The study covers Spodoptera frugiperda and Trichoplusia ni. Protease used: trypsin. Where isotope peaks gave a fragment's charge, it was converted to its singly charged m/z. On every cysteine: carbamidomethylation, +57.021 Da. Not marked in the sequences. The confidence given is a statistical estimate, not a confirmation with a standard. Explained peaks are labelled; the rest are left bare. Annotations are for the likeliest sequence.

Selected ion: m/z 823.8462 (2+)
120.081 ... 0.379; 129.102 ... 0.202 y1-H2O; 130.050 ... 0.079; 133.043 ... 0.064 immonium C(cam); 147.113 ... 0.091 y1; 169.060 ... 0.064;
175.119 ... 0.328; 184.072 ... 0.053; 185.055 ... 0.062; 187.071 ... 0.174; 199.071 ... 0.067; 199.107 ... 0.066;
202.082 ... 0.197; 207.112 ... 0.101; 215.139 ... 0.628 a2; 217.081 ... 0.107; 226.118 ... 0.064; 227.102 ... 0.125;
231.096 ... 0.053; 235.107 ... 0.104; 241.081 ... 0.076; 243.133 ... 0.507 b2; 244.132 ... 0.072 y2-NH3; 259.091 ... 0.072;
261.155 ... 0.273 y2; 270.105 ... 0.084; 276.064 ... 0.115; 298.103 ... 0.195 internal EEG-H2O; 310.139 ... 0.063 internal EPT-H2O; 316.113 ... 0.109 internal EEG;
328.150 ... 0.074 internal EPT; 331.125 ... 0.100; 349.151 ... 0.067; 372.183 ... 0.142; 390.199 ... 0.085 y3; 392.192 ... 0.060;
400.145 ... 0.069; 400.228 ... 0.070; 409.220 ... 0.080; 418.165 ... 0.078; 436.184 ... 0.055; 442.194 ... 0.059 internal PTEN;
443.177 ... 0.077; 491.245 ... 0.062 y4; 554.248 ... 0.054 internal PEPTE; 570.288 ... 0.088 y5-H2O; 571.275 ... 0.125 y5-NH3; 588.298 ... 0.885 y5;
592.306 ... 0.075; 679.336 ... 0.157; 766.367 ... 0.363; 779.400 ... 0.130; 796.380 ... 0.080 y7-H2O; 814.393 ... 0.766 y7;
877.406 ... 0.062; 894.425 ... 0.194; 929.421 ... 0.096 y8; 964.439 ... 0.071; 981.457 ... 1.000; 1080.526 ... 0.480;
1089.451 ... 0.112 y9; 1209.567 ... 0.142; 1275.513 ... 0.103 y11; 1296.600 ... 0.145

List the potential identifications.
LEEGECDPEPTENK
Confidence: 0.99

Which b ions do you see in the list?
b2.

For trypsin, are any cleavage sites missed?
No missed cleavages.

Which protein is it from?
Chromodomain-helicase-DNA-binding protein 1 (LOC126911471, A0A2H1VTI9, Spodoptera frugiperda), residues 1597 to 1610.

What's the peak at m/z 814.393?
At m/z 814.393 the ion is y7, which denotes the last 7 residues (PEPTENK), charge 1+.